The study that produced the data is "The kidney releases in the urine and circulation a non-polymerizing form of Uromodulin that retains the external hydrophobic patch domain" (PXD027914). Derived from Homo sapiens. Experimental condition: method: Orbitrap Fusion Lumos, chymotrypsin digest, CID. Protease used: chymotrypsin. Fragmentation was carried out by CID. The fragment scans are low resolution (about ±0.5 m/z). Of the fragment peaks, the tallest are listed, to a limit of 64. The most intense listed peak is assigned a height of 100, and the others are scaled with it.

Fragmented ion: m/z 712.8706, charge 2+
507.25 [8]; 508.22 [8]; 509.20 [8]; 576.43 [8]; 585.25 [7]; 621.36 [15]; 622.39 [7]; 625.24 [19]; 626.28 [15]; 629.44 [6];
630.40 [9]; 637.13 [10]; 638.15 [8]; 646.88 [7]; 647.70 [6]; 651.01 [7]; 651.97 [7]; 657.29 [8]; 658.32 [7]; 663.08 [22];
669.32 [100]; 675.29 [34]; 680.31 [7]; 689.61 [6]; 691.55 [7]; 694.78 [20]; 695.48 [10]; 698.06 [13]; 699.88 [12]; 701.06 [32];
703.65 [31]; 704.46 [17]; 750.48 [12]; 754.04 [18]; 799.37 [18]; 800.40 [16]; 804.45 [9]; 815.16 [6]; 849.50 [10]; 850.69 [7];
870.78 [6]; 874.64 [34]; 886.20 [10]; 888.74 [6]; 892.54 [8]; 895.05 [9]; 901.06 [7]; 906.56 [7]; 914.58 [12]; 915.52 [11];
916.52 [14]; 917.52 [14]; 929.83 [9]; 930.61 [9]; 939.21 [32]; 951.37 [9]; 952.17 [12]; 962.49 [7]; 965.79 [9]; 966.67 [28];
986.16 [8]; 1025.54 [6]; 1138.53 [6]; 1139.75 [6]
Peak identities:
  621.36 y5
  750.48 y6 +E
  849.50 y7 +V
  962.49 y8 +I
  669.32 y11^2+ +FEV
  576.43 b5
  675.29 b6 +V
  804.45 b7 +E
  507.25 y4-17
  657.29 b6-18
  703.65 p-18^2+
  622.39 y5 M+1
  850.69 y7 M+1
Putative IDs: {"SFEVIVEPTEKF": "99%"}
Mods: none
Chemical formula: C67H101N13O21
Calculated mass: 1423.7235 Da
Share of listed intensity explained: 30%
Neutral mass: 1423.727 Da
Cleavage: one end was not made by the enzyme
Order not fixed by the main ion series: F2-V4, P8-F12